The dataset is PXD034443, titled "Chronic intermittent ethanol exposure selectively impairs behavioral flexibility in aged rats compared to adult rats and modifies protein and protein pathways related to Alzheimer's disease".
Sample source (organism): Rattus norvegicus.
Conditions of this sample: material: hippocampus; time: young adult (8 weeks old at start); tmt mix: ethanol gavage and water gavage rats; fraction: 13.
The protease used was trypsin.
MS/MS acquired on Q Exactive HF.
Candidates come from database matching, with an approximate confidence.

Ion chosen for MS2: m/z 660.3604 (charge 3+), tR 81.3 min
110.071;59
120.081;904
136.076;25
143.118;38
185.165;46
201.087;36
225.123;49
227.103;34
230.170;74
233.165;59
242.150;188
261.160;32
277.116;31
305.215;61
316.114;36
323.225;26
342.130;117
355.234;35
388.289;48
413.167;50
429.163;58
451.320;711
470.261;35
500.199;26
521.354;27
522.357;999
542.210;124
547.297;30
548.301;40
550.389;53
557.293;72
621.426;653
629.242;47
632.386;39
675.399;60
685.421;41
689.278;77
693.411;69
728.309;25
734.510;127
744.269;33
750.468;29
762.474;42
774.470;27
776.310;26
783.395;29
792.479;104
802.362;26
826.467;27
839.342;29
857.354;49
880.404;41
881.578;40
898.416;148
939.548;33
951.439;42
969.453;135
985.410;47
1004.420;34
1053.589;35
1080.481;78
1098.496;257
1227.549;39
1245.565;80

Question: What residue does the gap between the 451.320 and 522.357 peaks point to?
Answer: The gap comes to 71.037. The residue that fits is alanine (A), residue mass 71.037.

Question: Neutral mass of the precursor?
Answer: 1978.059 Da [(m/z − 1.00728) × 3].

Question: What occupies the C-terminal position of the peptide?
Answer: That is lysine (K).

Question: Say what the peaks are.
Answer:
522.357 y2
120.081 immonium F
451.320 y1
621.426 y3
1098.496 b10
242.150 b2
898.416 b8
969.453 b9
734.510 y4
542.210 internal-PEDAE
342.130 internal-PED
1245.565 b11
1080.481 b10-H2O
689.278 internal-PEDAEF
557.293 b5
305.215 intact tag
233.165 internal-FI-CO
429.163 internal-DSPE
413.167 internal-PEDA
225.123 b2-NH3
951.439 b9-H2O
880.404 b8-H2O
881.578 y5
1227.549 b11-H2O
316.114 internal-EDA
201.087 internal-AE
470.261 b4
355.234 b3
227.103 internal-PE
261.160 internal-FI
277.116 internal-EF
783.395 b7

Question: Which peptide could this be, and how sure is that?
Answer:
- LQLDSPEDAEFIVAK(tmtpro), high, 99%

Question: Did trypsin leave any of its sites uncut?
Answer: There are none.

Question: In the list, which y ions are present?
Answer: y1, y2, y3, y4 and y5.

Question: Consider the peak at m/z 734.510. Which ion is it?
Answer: It is y4 at m/z 734.510: the last 4 residues (IVAK), charge 1+.

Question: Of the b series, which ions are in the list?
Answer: b2, b3, b4, b5, b7, b8, b9, b10 and b11.